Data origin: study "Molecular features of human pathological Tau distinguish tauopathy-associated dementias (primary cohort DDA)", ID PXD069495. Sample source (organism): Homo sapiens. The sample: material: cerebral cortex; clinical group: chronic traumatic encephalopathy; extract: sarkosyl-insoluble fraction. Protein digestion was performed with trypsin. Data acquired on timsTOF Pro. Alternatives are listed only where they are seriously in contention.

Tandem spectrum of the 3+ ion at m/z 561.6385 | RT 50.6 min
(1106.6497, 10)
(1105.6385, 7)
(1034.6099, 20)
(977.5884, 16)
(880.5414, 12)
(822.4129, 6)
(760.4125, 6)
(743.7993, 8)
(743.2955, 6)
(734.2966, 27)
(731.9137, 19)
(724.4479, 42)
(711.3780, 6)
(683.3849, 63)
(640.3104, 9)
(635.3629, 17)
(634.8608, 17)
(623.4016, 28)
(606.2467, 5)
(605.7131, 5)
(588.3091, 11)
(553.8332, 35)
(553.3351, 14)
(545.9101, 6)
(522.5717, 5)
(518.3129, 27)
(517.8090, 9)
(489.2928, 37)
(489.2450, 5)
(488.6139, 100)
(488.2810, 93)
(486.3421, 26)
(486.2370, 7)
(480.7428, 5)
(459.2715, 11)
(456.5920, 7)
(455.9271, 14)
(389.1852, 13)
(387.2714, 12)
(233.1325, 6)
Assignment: YGPPYAGPGVTHVIVR
Assignment confidence: high
Could also be: none found
Elemental formula: C79H119N21O20 | Calculated monoisotopic mass: 1681.8940 Da | Precursor error: -0.2 ppm | Matched intensity: 74% | Protein: Pleckstrin homology domain-containing family B member 1 (PLEKHB1, Q9UF11) | Position in protein: 193-208 | Organism: Homo sapiens | Precursor neutral mass: 1681.894 Da | Specificity: one end was not made by the enzyme | Order not shown by the fragments: G9-V10, I14-R16
Peak annotations: 387.27 y3; 389.19 PYAG internal; 455.93 y13+++; 486.24 PPYAG internal; 486.34 y4; 488.28 y14+++; 488.61 y14+++ isotope; 489.29 y9++; 517.81 y10++; 553.34 y11++; 623.40 y5; 634.86 y12++; 635.36 y12++ isotope; 683.38 y13++; 724.45 y6; 731.91 y14++; 760.41 y15++; 880.54 y8; 977.59 y9; 1034.61 y10; 1105.64 y11